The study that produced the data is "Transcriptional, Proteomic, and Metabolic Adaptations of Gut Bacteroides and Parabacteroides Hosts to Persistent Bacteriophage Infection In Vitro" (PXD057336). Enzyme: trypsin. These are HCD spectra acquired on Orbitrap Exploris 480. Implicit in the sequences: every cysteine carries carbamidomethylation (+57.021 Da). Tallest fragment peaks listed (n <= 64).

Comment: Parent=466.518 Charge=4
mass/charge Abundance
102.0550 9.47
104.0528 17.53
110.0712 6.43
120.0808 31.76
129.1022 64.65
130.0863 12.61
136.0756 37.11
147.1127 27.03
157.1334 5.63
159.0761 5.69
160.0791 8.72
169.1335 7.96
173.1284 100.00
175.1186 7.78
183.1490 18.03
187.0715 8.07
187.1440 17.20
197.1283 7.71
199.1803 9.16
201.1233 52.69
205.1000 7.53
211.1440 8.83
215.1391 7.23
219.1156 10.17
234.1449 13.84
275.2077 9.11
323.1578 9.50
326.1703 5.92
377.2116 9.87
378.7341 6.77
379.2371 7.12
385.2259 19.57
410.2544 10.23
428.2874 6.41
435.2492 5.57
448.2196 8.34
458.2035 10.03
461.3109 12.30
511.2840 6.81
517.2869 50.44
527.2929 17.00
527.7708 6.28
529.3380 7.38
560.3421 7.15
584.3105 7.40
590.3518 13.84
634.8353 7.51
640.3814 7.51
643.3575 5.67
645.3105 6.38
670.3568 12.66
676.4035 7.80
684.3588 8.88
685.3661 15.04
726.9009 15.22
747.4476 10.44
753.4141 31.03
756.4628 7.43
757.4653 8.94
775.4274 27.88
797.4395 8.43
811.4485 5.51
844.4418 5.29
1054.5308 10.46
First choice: SLIPLDKETIYESVKK - very strong, 99%
Modifications: none
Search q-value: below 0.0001
Residues the ladder does not order: S1-L2, D6-I10, S13-V14
Peaks accounted for: 173.1284 [a2], 129.1022 [y1-H2O], 201.1233 [b2], 517.2869 [y13+++], 136.0756 [immonium Y], 753.4141 [y6], 775.4274 [y13++], 147.1127 [y1], 183.1490 [int. IP-CO], 187.1440 [int. TI-CO], 726.9009 [y12++], 590.3518 [y5], 670.3568 [y11++], 130.0863 [y1-NH3], 461.3109 [y4], 377.2116 [y6++], 102.0550 [immonium E], 275.2077 [y2], 684.3588 [int. PLDKET], 211.1440 [int. IP], 197.1283 [int. TI-H2O], 215.1391 [int. TI], 326.1703 [int. PLD]